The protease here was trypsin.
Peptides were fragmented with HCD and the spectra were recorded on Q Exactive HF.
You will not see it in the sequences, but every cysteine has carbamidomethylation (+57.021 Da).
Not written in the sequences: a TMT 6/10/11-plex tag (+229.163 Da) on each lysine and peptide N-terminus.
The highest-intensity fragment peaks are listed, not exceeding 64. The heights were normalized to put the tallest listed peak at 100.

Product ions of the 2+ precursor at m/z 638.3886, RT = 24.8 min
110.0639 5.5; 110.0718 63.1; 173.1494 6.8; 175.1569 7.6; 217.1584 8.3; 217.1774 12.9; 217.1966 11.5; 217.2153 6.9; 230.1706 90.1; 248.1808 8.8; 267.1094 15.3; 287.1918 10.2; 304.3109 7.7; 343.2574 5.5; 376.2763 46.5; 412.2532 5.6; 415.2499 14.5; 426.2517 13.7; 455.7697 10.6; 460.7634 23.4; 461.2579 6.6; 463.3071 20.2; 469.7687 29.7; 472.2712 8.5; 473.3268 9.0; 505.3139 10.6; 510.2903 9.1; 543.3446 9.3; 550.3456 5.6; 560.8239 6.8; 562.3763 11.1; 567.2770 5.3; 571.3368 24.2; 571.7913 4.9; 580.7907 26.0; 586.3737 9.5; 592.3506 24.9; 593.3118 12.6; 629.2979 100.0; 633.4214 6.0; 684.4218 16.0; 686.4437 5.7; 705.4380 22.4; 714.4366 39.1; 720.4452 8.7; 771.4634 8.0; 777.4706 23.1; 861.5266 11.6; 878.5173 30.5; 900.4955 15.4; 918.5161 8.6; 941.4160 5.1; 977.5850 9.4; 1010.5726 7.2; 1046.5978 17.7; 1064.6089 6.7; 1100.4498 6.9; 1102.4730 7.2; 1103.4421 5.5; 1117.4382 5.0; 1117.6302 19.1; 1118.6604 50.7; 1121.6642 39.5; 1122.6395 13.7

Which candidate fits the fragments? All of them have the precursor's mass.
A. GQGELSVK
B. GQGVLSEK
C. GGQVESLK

B, peptide GQGVLSEK. Tally of matched b and y ions: 7 for A, 12 for B and 6 for C.

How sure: confident, 99%
Peaks accounted for: whole tag = 230.1706 | b1 = 287.1918 | y1 = 376.2763 | b2 = 415.2499 | b3 = 472.2712 | y2 = 505.3139 | a4 = 543.3446 | b4 = 571.3368 | y3 = 592.3506 | b5 = 684.4218 | y4 = 705.4380 | b6 = 771.4634 | y6 = 861.5266 | b7 = 900.4955
Further peaks fit a co-eluting peptide: ITAAQHSVTGSAVSK, charge 3, m/z 639.04; its peaks: y2 = 463.3071 | y3 = 562.3763 | b4 = 586.3737 | b5 = 714.4366 | y5 = 720.4452 | y6 = 777.4706 | y7 = 878.5173 | y8 = 977.5850 | y9 = 1064.6089